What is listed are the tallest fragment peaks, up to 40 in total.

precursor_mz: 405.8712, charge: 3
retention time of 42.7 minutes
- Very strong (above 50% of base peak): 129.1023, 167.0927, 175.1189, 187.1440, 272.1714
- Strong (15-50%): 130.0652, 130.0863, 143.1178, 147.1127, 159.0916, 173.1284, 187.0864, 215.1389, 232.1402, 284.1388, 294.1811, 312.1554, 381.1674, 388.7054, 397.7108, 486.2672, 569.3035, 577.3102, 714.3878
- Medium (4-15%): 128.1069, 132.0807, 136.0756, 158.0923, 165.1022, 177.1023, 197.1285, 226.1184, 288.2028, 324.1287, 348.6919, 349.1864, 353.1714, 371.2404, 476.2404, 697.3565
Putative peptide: unassigned
Measured neutral mass: 1214.592 Da

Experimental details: This one is from Homo sapiens. The protease used was trypsin. Run on Q Exactive, fragmented with HCD.